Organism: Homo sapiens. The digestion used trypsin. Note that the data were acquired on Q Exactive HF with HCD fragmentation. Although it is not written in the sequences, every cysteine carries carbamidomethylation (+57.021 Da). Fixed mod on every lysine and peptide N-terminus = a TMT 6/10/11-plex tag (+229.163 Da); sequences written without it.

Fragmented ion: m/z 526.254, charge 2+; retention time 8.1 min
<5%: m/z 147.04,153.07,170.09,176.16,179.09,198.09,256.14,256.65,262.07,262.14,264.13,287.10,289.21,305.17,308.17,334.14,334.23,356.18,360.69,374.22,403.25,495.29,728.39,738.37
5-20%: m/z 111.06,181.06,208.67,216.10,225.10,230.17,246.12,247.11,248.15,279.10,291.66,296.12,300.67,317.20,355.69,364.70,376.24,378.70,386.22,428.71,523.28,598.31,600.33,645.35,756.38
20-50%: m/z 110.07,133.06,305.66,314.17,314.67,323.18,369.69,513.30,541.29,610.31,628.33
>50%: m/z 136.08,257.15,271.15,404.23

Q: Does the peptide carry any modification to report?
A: No.

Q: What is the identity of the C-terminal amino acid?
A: Asparagine, symbol N.

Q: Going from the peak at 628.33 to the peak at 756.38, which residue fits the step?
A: The step is 128.05; glutamine (Q) has residue mass 128.06 and matches it.

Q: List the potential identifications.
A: SSHSQYN
Confidence: near certain
Close rivals: none

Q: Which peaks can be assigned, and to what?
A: 110.07 immonium H | 133.06 y1 | 136.08 immonium Y | 198.09 int SQ-18 | 216.10 int SQ | 225.10 int SH | 230.17 whole tag | 279.10 y2-17 | 289.21 a1 | 296.12 y2 | 305.66 b4-18^2+ | 314.67 b4^2+ | 317.20 b1 | 369.69 b5-18^2+ | 376.24 a2 | 378.70 b5^2+ | 386.22 b2-18 | 404.23 b2 | 513.30 a3 | 523.28 b3-18 | 541.29 b3 | 600.33 a4 | 610.31 b4-18 | 628.33 b4 | 728.39 a5 | 738.37 b5-18 | 756.38 b5

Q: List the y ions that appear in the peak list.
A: y1 and y2.